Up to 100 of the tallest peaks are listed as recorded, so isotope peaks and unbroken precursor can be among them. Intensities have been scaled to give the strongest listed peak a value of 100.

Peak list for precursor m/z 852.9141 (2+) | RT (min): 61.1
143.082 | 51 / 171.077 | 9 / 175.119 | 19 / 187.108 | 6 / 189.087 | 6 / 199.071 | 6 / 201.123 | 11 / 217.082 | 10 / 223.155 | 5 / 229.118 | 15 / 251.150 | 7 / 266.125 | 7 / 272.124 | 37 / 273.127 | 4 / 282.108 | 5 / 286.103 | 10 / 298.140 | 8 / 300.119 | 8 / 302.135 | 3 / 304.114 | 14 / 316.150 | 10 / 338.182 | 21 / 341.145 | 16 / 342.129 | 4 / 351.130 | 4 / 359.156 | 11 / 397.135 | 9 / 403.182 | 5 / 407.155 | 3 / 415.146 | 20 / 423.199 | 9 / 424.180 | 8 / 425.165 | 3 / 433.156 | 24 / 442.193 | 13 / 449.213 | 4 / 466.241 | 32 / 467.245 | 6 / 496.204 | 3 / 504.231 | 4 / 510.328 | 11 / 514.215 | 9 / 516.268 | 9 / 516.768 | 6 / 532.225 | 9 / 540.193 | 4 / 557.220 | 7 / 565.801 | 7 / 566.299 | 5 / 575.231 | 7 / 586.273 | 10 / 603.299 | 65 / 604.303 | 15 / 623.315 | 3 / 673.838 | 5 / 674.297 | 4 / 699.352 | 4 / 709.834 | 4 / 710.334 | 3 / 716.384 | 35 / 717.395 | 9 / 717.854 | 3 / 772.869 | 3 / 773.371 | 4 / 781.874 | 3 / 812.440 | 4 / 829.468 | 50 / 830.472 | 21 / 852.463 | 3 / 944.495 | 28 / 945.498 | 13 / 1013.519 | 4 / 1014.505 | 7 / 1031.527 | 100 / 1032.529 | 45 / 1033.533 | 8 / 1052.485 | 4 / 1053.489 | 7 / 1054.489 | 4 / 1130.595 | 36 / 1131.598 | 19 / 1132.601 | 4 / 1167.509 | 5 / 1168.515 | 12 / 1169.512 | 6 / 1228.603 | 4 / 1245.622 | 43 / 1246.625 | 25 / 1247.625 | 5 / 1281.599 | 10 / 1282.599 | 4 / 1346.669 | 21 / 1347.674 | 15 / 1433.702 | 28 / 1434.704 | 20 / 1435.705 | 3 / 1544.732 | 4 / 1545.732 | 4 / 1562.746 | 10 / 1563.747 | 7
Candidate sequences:
* [Carbamyl]-VESTDVSDLLHQYR (confidence 0.99)
Modified residues: carbamylation on the N-terminus
Formula: C72H113N21O27
Calculated monoisotopic mass: 1703.8115 Da
Backbone bonds with an ion: 13 of 13
From protein: Proteasome subunit beta type-8 (PSMB8, P28062)
Location: 259-272
Organism: Homo sapiens
Measured neutral mass: 1703.814 Da
Fragment annotation: 175.119 = y1; 338.182 = y2; 466.241 = y3; 603.299 = y4; 716.384 = y5; 829.468 = y6; 944.495 = y7; 1031.527 = y8; 516.268 = y8 2+; 1130.595 = y9; 565.801 = y9 2+; 1245.622 = y10; 623.315 = y10 2+; 1346.669 = y11; 673.838 = y11 2+; 1433.702 = y12; 1562.746 = y13; 781.874 = y13 2+; 143.082 = b1; 272.124 = b2; 359.156 = b3; 575.231 = b5; 674.297 = b6; 449.213 = y3-NH3; 586.273 = y4-NH3; 699.352 = y5-NH3; 812.440 = y6-NH3; 1013.519 = y8-H2O; 1014.505 = y8-NH3; 1228.603 = y10-NH3; 1544.732 = y13-H2O; 772.869 = y13-H2O 2+; 341.145 = b3-H2O; 442.193 = b4-H2O; 557.220 = b5-H2O; 171.077 = internal-ST-H2O; 187.108 = internal-VS; 189.087 = internal-ST; 199.071 = internal-ES-H2O; 201.123 = internal-DL-CO; 217.082 = internal-ES; 223.155 = internal-LH-CO; 229.118 = internal-DL; 251.150 = internal-LH; 266.125 = internal-HQ; 286.103 = internal-STD-H2O; 298.140 = internal-TDV-H2O; 302.135 = internal-DVS; 304.114 = internal-STD; 316.150 = internal-TDV; 403.182 = internal-STDV; 433.156 = internal-ESTD; 273.127 = b2 isotope; 467.245 = y3 isotope; 516.768 = y8 2+ isotope; 566.299 = y9 2+ isotope; 604.303 = y4 isotope; 773.371 = y13-H2O 2+ isotope; 830.472 = y6 isotope; 945.498 = y7 isotope; 1032.529 = y8 isotope; 1033.533 = y8 2nd isotope; 1131.598 = y9 isotope; 1132.601 = y9 2nd isotope; 1246.625 = y10 isotope; 1247.625 = y10 2nd isotope; 1347.674 = y11 isotope; 1434.704 = y12 isotope; 1435.705 = y12 2nd isotope; 1545.732 = y13-H2O isotope; 1563.747 = y13 isotope

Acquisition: Sample origin: Homo sapiens. Sample conditions: clinical group: histologically normal; time: adult; material: CD4+ T cells; extract: basic reversed-phase peptide fractionation; method: basic reversed-phase fractionation, LTQ Orbitrap Elite; fraction: 06. The sample was digested using trypsin. Ions fragmented via HCD.